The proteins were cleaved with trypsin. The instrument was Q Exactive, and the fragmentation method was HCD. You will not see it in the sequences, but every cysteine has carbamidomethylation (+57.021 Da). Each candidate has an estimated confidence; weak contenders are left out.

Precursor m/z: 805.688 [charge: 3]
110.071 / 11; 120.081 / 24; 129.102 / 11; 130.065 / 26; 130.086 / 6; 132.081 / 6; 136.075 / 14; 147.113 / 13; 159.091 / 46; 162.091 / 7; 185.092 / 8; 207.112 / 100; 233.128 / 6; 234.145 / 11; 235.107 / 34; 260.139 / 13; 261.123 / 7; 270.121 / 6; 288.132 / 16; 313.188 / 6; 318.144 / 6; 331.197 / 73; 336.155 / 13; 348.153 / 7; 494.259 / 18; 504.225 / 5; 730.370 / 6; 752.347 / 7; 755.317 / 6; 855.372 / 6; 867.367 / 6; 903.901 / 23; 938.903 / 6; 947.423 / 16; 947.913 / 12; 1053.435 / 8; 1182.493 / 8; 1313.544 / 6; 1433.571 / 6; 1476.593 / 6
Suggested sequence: SFTWSPYLNHEWDEEYPSK
Estimated confidence: 99%
Other candidates: none
PTMs: none | Molecular formula: C113H147N25O35 | Monoisotopic mass: 2414.0491 Da | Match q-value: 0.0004 | Cleavage: one end was not made by the enzyme | Residues whose order the peaks leave open: S1-F2, Y7-H10
Peaks accounted for:
110.071 / 11 immonium H; 120.081 / 24 immonium F; 129.102 / 11 y1-H2O; 130.065 / 26 unassigned; 130.086 / 6 y1-NH3; 132.081 / 6 unassigned; 136.075 / 14 immonium Y; 147.113 / 13 y1; 159.091 / 46 immonium W; 162.091 / 7 unassigned; 185.092 / 8 int SP; 207.112 / 100 a2; 233.128 / 6 int PY-CO; 234.145 / 11 y2; 235.107 / 34 b2; 260.139 / 13 int TW-CO; 261.123 / 7 int PY; 270.121 / 6 int TW-H2O; 288.132 / 16 int TW; 313.188 / 6 y3-H2O; 318.144 / 6 b3-H2O; 331.197 / 73 y3; 336.155 / 13 b3; 348.153 / 7 int SPY; 494.259 / 18 y4; 504.225 / 5 b4-H2O; 730.370 / 6 unassigned; 752.347 / 7 y6; 755.317 / 6 unassigned; 855.372 / 6 y13++; 867.367 / 6 y7; 903.901 / 23 y14++; 938.903 / 6 y15-NH3++; 947.423 / 16 y15++; 947.913 / 12 unassigned; 1053.435 / 8 y8; 1182.493 / 8 y9; 1313.544 / 6 unassigned; 1433.571 / 6 unassigned; 1476.593 / 6 unassigned